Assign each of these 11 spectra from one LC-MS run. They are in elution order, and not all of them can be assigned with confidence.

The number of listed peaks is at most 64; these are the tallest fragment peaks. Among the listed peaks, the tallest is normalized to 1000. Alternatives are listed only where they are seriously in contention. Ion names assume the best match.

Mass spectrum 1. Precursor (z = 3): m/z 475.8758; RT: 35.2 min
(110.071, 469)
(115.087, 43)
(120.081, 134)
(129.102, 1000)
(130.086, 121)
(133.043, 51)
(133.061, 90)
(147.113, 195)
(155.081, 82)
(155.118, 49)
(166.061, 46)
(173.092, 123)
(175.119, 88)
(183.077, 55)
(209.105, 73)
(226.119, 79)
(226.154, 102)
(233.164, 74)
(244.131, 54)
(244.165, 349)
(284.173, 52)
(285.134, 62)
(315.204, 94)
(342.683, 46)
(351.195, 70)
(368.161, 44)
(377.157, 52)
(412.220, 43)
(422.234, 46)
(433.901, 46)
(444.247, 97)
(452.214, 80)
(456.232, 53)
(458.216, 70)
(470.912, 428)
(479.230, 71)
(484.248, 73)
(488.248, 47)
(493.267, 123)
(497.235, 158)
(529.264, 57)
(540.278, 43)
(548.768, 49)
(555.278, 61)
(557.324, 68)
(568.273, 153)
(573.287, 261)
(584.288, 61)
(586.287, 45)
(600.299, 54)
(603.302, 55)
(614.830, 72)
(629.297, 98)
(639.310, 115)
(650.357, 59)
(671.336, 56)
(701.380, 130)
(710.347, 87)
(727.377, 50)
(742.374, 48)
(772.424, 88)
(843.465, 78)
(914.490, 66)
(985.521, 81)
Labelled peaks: 129.102 y1-H2O | 110.071 H immonium | 147.113 y1 | 568.273 y4 | 120.081 F immonium | 130.086 y1-NH3 | 233.164 a2 | 284.173 y2 | 133.043 C(cam) immonium
Candidate peptides:
  IFHAGDC(+57.02)GM(+15.99)HHK: probable, 90%
Formula: C60H88N20O17S2; Precursor mass error: -1.5 ppm; Neutral mass: 1424.606 Da; Residues whose order the peaks leave open: I1-G8, M9-H10

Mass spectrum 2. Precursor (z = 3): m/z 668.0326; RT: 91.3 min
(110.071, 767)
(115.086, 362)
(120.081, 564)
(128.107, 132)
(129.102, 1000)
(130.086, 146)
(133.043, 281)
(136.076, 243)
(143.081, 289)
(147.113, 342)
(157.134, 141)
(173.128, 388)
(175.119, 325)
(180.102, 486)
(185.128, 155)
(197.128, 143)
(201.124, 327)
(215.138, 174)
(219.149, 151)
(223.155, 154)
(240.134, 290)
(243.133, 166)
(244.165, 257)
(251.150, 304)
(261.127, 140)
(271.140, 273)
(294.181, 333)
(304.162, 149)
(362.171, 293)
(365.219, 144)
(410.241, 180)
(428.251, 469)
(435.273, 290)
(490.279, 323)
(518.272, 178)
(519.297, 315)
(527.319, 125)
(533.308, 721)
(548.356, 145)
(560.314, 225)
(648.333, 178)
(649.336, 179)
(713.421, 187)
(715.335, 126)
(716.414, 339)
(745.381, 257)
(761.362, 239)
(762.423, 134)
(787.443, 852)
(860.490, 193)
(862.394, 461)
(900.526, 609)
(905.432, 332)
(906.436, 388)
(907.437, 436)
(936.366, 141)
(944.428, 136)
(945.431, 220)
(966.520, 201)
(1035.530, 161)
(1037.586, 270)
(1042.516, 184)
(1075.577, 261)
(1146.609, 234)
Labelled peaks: 129.102 y1-H2O | 428.251 b5 | 173.128 a2 | 147.113 y1 | 201.124 b2 | 240.134 b3-H2O | 1146.609 y11 | 966.520 b11-H2O | 410.241 b5-H2O | 130.086 y1-NH3
Candidate peptides:
  VTGAVDVTLGAVQNSVDKTK: uncertain, 60%
  another sequence or form: uncertain, 40%
Neutral mass: 2001.076 Da
Probably mixed in: AAQIGAHTLSGAC(+57.02)LDPAAFK (3+), giving 143.081 b2 | 271.140 b3 | 294.181 y2 | 365.219 y3 | 533.308 y5 | 648.333 y6

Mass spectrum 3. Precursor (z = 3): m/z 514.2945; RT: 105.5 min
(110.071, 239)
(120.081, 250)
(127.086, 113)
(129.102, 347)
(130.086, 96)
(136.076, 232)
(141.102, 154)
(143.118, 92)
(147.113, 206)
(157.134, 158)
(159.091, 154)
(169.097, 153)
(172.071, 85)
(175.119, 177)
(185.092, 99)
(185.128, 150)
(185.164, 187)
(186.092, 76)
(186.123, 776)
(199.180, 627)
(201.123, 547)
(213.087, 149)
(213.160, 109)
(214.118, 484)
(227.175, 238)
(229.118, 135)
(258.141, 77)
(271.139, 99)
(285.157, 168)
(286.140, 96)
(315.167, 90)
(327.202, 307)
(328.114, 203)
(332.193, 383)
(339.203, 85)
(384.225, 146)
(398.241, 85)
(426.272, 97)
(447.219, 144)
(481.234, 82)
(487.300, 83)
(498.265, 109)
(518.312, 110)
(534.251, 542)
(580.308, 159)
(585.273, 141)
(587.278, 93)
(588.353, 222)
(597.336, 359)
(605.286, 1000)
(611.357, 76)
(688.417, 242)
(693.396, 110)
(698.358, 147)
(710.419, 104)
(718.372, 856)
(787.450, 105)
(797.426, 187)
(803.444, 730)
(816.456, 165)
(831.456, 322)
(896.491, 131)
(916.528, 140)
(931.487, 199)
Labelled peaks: 605.286 y6 | 718.372 y7 | 186.123 a2 | 199.180 internal LI-CO | 534.251 y5 | 214.118 b2 | 332.193 y3 | 597.336 b6 | 129.102 y1-H2O | 831.456 y8 | 327.202 b3 | 227.175 internal LI | 147.113 y1 | 185.164 internal VI-CO | 285.157 internal NGL | 580.308 b6-NH3 | 157.134 internal LA-CO | 185.128 internal LA | 384.225 internal IVNG | 447.219 y4 | 693.396 b7-NH3 | 213.160 internal VI | 710.419 b7 | 271.139 internal VNG | 426.272 b4 | 130.086 y1-NH3 | 587.278 y6-H2O | 315.167 y3-NH3 | 398.241 internal NGLI | 172.071 internal NG | 258.141 y2-NH3
Candidate peptides:
  NVIVNGLILASDGQK: secure, 99%
Formula: C67H117N19O22; Precursor mass error: -0.3 ppm; Neutral mass: 1539.862 Da; Residues whose order the peaks leave open: N1-V2, N5-G6, G13-Q14

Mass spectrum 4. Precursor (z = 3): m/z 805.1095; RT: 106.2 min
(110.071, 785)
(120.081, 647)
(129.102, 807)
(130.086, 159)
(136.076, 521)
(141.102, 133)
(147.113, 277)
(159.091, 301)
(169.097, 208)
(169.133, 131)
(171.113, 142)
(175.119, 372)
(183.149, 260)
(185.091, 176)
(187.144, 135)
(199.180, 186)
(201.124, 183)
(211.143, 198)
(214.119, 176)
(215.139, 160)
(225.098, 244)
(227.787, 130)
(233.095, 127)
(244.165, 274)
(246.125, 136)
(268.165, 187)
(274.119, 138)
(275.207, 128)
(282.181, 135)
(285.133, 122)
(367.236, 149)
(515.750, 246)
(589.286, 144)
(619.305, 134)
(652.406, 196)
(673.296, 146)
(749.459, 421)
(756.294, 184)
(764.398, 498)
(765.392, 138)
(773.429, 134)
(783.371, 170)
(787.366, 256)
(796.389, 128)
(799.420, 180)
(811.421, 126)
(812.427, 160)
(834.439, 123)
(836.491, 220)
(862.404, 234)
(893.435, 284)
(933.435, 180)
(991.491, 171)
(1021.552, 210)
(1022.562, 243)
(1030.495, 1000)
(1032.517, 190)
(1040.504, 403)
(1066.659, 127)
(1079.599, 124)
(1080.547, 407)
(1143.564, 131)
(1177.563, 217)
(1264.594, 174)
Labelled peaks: 129.102 y1-H2O | 110.071 H immonium | 120.081 F immonium | 749.459 y7 | 147.113 y1 | 244.165 y2 | 836.491 y8 | 652.406 y6 | 215.139 b2 | 130.086 y1-NH3 | 187.144 a2
Candidate peptides:
  LTPFHSPSPLQSTALSPPPLTPK: probable, 90%
Formula: C112H177N27O32; Precursor mass error: +0.6 ppm; Neutral mass: 2412.307 Da; Residues whose order the peaks leave open: L1-T2, P3-L15, P18-T21

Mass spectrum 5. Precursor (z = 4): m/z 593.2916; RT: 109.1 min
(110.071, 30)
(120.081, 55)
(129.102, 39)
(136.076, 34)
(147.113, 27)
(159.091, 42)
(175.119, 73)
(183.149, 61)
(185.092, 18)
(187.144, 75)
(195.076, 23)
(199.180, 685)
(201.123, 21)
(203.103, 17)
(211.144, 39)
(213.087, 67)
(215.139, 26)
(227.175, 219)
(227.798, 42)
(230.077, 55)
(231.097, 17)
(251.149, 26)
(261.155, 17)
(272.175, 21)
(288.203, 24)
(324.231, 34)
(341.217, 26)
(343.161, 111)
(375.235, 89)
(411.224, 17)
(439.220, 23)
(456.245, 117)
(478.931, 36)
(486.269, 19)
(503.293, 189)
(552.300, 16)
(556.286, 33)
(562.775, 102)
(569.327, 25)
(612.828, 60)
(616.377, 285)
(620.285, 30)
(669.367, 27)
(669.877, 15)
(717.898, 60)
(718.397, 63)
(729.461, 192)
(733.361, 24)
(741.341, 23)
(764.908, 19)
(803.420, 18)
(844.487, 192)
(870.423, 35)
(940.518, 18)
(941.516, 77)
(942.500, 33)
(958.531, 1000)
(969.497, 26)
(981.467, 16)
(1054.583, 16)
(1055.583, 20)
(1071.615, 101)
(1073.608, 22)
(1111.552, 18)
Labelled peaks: 562.775 y9(2+) | 187.144 a2 | 175.119 y1 | 120.081 F immonium | 159.091 W immonium | 870.423 b14-H2O(2+) | 110.071 H immonium | 620.285 y10(2+) | 215.139 b2 | 741.341 y12(2+)
Candidate peptides:
  TLWLFDINQDPEERHDVSR: probable, 90%
Formula: C104H156N30O34; Precursor mass error: -1.1 ppm; Neutral mass: 2369.137 Da; Residues whose order the peaks leave open: T1-L2, W3-I7, N8-Q9, P11-S18
Probably mixed in: IINDLLQSLR (2+), giving 227.175 b2 | 288.203 y2 | 341.217 b3 | 375.235 y3 | 456.245 b4 | 503.293 y4 | 569.327 b5 | 616.377 y5 | 729.461 y6 | 844.487 y7 | 958.531 y8 | 1071.615 y9

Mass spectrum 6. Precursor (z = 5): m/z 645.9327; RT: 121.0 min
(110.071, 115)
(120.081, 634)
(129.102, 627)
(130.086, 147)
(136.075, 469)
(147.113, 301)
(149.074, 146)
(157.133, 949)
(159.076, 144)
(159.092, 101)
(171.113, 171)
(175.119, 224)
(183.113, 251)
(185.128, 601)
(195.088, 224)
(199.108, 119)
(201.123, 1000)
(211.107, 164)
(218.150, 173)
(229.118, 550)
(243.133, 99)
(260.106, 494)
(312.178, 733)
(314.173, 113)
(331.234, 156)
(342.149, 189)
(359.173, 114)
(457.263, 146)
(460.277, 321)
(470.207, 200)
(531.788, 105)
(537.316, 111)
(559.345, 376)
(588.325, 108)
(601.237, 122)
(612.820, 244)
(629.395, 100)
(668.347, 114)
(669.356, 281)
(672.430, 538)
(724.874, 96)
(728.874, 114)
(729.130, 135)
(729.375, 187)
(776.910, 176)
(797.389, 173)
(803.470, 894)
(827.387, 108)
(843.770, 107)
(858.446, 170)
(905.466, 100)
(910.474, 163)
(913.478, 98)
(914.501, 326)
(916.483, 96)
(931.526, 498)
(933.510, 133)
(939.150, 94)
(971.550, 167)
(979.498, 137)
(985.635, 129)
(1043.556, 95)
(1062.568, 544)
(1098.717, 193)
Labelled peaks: 157.133 a2 | 312.178 y2 | 185.128 b2 | 136.075 Y immonium | 669.356 y11(2+) | 612.820 y10(2+) | 175.119 y1 | 776.910 y13(2+) | 797.389 y6 | 858.446 y14(2+) | 910.474 y7 | 979.498 y16(2+) | 110.071 H immonium | 668.347 y5 | 314.173 b3 | 843.770 y22(3+) | 905.466 y24(3+) | 724.874 y12-NH3(2+) | 1043.556 y17(2+) | 939.150 y25(3+)
Candidate peptides:
  ALEPTGQSGEAVKELYSQLGEKLEQLDHR: secure, 99%
Formula: C139H225N39O49; Precursor mass error: -1.3 ppm; Neutral mass: 3224.627 Da; Residues whose order the peaks leave open: A1-L2, G6-Q7, S8-V12, E14-L15, S17-Q18, G20-K22, Q25-D27
Probably mixed in: EVMQMLVELAK (2+), giving 147.113 y1 | 218.150 y2 | 229.118 b2 | 331.234 y3 | 460.277 y4 | 559.345 y5 | 672.430 y6 | 803.470 y7 | 931.526 y8 | 1062.568 y9

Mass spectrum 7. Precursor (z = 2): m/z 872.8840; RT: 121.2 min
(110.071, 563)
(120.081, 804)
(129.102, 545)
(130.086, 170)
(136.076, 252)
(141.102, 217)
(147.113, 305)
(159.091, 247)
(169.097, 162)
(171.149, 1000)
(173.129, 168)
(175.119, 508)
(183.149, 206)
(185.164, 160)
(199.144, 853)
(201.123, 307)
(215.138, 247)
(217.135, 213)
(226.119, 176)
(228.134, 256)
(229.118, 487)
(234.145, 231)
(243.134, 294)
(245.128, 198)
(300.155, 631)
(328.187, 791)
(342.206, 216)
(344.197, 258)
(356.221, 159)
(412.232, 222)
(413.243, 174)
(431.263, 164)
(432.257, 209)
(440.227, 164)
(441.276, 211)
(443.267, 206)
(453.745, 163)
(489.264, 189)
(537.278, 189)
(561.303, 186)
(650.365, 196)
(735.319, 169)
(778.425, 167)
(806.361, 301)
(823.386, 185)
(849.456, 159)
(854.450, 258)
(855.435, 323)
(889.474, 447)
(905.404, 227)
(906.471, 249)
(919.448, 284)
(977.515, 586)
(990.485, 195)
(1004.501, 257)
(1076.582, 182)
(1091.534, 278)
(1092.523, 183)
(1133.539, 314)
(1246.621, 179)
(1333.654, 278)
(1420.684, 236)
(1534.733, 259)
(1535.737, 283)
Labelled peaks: 120.081 F immonium | 129.102 y1-H2O | 147.113 y1 | 228.134 a3 | 234.145 y2 | 141.102 a2 | 130.086 y1-NH3 | 169.097 b2
Candidate peptides:
  APSSDEEC(+57.02)FFDLLSK: uncertain, 55%
  another sequence or form: uncertain, 45%
Neutral mass: 1743.753 Da
Probably mixed in: VVELLADIVQNSSLEDSQIEKER (3+), giving 175.119 y1 | 199.144 b2 | 328.187 b3 | 432.257 y3 | 561.303 y4 | 889.474 y7 | 1004.501 y8 | 1133.539 y9 | 1246.621 y10 | 1333.654 y11 | 1420.684 y12 | 1534.733 y13

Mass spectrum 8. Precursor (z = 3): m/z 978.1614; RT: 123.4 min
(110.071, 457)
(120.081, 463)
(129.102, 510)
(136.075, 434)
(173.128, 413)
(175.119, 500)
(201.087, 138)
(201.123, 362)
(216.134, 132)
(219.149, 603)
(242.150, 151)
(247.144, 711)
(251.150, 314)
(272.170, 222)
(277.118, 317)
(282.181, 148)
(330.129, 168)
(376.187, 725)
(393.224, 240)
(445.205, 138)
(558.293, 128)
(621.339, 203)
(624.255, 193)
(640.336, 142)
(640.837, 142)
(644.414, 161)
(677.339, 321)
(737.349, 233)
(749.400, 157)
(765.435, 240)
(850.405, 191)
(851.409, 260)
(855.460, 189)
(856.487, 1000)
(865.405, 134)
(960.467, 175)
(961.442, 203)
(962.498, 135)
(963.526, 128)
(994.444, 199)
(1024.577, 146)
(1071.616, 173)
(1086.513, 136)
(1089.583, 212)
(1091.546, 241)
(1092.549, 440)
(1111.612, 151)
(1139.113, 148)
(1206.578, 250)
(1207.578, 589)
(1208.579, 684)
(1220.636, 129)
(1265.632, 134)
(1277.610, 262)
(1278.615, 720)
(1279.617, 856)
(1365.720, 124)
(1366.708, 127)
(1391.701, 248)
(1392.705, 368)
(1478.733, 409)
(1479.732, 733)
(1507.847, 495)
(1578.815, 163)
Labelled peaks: 175.119 y1 | 1507.847 y14 | 110.071 H immonium | 136.075 Y immonium | 1089.583 y20(2+) | 330.129 b3 | 1111.612 y10 | 1139.113 y21(2+) | 1024.577 y9 | 201.087 b2 | 1220.636 y22(2+) | 1366.708 y24(2+)
Candidate peptides:
  EAEYYVAAVYEHPSVLSPNPLELVSR: probable, 90%
Formula: C134H202N32O42; Precursor mass error: -1.0 ppm; Neutral mass: 2931.462 Da; Residues whose order the peaks leave open: E1-A2, A7-H12, P13-L16, P18-S25
Probably mixed in: LHDEEIQELQAQIQEQHVQIDVDVSKPDLTAALR (4+), giving 251.150 b2 | 737.349 b6 | 856.487 y8 | 865.405 b7 | 994.444 b8 | 1071.616 y10

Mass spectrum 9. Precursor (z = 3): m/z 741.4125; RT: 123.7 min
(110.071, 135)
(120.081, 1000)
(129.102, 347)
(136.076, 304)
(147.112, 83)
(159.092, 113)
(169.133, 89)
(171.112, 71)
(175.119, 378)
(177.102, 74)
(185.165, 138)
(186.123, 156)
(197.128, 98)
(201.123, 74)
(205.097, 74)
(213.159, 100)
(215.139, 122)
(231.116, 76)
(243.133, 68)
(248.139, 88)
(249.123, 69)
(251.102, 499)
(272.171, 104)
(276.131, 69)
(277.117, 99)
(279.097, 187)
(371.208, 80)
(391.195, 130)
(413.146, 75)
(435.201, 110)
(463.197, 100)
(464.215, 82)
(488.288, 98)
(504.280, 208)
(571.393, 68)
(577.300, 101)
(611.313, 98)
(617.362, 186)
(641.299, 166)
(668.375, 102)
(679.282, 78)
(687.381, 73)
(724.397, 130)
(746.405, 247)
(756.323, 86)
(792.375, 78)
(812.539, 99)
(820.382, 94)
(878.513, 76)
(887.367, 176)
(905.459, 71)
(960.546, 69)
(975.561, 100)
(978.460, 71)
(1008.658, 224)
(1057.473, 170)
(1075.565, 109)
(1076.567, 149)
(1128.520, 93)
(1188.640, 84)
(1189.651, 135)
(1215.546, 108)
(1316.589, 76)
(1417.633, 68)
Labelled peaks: 175.119 y1 | 1008.658 y9 | 724.397 b6 | 812.539 y7 | 611.313 b5 | 571.393 y5
Candidate peptides:
  RDPELLAGTC(+57.02)TPVQLVALIR: probable, 90%
Formula: C97H168N28O29S; Precursor mass error: -4.3 ppm; Neutral mass: 2221.216 Da; Residues whose order the peaks leave open: R1-L5, A7-T11, P12-V13, Q14-L15, V16-I19
Probably mixed in: QFGFIVLTTSAGIMDHEEAR (3+), giving 641.299 y5 | 756.323 y6 | 887.367 y7 | 1057.473 y9 | 1215.546 y11 | 1316.589 y12 | 1417.633 y13

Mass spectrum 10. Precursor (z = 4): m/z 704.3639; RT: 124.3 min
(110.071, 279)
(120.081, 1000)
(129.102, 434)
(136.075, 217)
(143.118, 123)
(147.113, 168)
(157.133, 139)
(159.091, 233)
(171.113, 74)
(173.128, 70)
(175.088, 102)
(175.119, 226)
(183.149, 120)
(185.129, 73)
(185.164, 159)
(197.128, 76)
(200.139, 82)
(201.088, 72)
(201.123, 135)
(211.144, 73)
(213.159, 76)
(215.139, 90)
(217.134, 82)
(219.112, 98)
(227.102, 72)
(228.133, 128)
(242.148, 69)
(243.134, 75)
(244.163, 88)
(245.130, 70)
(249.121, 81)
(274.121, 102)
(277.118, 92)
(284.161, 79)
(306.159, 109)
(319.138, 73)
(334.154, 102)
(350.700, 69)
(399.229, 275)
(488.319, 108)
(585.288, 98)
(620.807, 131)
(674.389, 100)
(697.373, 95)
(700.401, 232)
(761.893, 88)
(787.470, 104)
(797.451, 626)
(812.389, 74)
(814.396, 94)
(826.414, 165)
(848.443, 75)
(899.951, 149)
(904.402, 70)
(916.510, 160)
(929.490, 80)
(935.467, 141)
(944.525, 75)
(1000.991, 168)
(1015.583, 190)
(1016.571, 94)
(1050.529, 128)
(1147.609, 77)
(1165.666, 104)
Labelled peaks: 120.081 F immonium | 110.071 H immonium | 175.119 y1 | 1000.991 y16(2+) | 826.414 y13(2+) | 899.951 y14(2+) | 935.467 y15(2+) | 228.133 internal VAG | 1050.529 y17(2+) | 697.373 y11(2+) | 761.893 y12(2+) | 284.161 b3-H2O
Candidate peptides:
  STLVAGSVVMAFEEVC(+57.02)PDRIDLIHR: probable, 90%
Formula: C122H200N34O38S2; Precursor mass error: +2.2 ppm; Neutral mass: 2813.426 Da; Residues whose order the peaks leave open: S1-V8, V15-H24

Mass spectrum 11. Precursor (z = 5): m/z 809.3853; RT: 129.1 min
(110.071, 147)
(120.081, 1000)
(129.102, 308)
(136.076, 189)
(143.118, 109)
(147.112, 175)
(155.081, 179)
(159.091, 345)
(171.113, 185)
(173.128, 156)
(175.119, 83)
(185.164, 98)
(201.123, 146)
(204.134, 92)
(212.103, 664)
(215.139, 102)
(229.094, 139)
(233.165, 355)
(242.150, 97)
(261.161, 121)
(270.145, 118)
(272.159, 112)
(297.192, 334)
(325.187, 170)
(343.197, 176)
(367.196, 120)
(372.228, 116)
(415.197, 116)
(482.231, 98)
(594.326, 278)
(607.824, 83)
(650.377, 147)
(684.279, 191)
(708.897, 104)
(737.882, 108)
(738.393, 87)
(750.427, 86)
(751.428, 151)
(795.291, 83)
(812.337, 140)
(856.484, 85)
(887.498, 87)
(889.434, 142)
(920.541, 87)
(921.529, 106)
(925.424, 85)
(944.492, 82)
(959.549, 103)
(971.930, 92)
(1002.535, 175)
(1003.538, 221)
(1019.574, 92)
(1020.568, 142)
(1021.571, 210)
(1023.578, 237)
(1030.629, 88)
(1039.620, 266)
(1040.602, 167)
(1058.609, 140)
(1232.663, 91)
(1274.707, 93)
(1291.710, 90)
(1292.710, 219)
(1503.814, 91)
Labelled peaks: 120.081 F immonium | 233.165 a2 | 159.091 W immonium | 129.102 y1-H2O | 1003.538 b9 13C | 684.279 y6 | 136.076 Y immonium | 1002.535 b9 | 147.112 y1 | 110.071 H immonium | 889.434 b8 | 812.337 y7 | 261.161 b2 | 367.196 y3 | 482.231 y4 | 204.134 y2 | 925.424 y8
Candidate peptides:
  LFDANKAELFTQSC(+57.02)ADLDKWLHGLESQIQSDDYGK: probable, 90%
Formula: C178H268N46O60S; Precursor mass error: -3.8 ppm; Neutral mass: 4041.890 Da; Residues whose order the peaks leave open: L1-F2, D3-E8, F10-Q27, S30-D31

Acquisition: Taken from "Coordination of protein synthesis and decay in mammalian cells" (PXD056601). The sample under study is from Mus musculus. The enzyme used for digestion was trypsin. MS/MS on Orbitrap Exploris 480, fragmentation by HCD.